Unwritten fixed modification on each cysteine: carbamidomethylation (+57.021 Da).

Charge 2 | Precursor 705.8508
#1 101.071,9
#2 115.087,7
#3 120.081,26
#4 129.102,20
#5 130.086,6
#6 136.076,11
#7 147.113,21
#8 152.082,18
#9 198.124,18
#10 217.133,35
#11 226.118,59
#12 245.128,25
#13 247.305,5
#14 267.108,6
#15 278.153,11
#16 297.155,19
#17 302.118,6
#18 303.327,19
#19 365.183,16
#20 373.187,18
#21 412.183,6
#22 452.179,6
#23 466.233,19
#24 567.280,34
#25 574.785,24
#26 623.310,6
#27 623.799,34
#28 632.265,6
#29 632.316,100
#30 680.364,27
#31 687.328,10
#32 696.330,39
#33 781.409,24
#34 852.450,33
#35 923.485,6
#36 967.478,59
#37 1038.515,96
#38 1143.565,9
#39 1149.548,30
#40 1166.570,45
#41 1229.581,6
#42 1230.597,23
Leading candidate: FPQADATLTTSMK
Probability: 99%
Modifications: none
Chemical formula: C61H99N15O21S
Calculated mass: 1409.6861 Da
Precursor error: +0.7 ppm
Explained intensity: 82%
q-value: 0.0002
Protein match: Carbamoyl phosphate synthase large chain (carB, B9L7I5)
Location: 363-375
Order taken from the database: none
Fragment matches: 632.316 -> y12^2+ | 1038.515 -> y10 | 226.118 -> internal-PQ | 967.478 -> y9 | 1166.570 -> y11 | 217.133 -> a2 | 623.799 -> y12-NH3^2+ | 567.280 -> y5 | 852.450 -> y8 | 1149.548 -> y11-NH3 | 680.364 -> y6 | 120.081 -> F immonium | 245.128 -> b2 | 574.785 -> y11-H2O^2+ | 781.409 -> y7 | 147.113 -> y1 | 129.102 -> y1-H2O | 297.155 -> internal-PQA | 466.233 -> y4 | 198.124 -> internal-PQ-CO | 373.187 -> b3 | 365.183 -> y3 | 278.153 -> y2 | 101.071 -> Q immonium | 130.086 -> y1-NH3 | 412.183 -> internal-PQAD | 623.310 -> y12-H2O^2+

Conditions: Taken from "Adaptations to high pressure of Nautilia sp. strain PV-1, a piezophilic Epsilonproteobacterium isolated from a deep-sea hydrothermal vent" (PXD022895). The sample analysed here came from Nautilia sp. PV-1. Sample conditions: strain: PV-1; material: cells; genome: NZ_CP026530. Peptides were generated by digestion with trypsin. Acquired on Q Exactive HF.